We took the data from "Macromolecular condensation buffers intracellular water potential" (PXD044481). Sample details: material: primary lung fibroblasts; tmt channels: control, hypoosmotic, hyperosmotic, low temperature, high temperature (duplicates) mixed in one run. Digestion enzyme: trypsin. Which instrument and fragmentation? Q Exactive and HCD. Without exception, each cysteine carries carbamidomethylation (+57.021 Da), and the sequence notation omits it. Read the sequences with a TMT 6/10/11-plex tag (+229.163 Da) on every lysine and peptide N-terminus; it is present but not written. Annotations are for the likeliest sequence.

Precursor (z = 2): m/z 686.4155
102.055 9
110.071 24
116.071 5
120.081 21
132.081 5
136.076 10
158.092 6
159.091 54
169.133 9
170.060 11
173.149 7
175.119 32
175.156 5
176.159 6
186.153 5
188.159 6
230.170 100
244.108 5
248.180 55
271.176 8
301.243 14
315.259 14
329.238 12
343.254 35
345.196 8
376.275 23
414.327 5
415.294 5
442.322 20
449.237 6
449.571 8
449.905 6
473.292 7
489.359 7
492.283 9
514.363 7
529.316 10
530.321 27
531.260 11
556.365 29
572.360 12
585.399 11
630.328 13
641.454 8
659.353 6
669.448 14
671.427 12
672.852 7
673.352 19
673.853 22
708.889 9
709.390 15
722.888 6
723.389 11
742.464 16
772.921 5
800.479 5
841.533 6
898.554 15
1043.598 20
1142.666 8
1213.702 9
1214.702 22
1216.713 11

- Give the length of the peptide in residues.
  11 amino acid residues.

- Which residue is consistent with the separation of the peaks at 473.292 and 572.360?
  For a gap of 99.068, the match is valine (V), with residue mass 99.068.

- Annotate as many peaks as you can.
  175.119 → y(1)+
800.479 → y(7)+
1043.598 → y(10)+
329.238 → b(1)+
473.292 → b(3)+
572.360 → b(4)+
671.427 → b(5)+
742.464 → b(6)+
841.533 → b(7)+
898.554 → b(8)+
158.092 → y(1)-NH3+
271.176 → y(2)-NH3+
301.243 → a(1)+
159.091 → imm(W)
230.170 → cleaved tag

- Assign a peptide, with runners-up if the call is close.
  VGSVVAVGWIR
Probability correct: 99%

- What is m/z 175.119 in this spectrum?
  m/z 175.119 is labelled y(1)+, which refers to the last residue (R), charge 1+.

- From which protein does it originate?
  Sodium-dependent phosphate transporter 2 (Slc20a2, Q80UP8), residues 600 to 610.

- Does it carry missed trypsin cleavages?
  None present.